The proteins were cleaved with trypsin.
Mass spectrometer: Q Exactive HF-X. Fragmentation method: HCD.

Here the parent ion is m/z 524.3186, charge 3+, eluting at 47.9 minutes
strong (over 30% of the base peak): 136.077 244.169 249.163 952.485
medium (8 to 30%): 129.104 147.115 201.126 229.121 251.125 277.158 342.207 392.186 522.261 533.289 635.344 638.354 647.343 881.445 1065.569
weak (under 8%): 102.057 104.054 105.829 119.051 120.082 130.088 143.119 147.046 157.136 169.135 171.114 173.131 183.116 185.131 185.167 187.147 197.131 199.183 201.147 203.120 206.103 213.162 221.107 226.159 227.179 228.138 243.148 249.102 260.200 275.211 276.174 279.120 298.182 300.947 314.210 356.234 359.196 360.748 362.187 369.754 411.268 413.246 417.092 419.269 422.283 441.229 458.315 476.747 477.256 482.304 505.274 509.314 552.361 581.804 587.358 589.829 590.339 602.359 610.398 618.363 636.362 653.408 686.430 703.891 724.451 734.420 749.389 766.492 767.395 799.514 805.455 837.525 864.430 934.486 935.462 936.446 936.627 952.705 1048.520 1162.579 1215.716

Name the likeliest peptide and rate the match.
1. LNKPVTLAVIYDPK | 0.99

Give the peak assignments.
136.077 immonium Y
244.169 y2+
129.104 y1-H2O+
635.344 y5+
147.115 y1+
522.261 y4+
734.420 y6+
805.455 y7+
837.525 b8+
226.159 y2-H2O+
653.408 b6+
130.088 y1-NH3+
766.492 b7+
228.138 b2+
359.196 y3+
419.269 b8++
298.182 internal-PVT
411.268 internal-PVTL
482.304 internal-PVTLA
356.234 b3+
552.361 b5+
314.210 internal-VTL
1215.716 y11+
Probably co-isolated: YLDLIANEESFKK [z=3] - y2+ 275.211, b2+ 277.158, b3+ 392.186, y3+ 422.283, b4+ 505.274, y4+ 509.314, y7+ 881.445, y8+ 952.485, y9+ 1065.569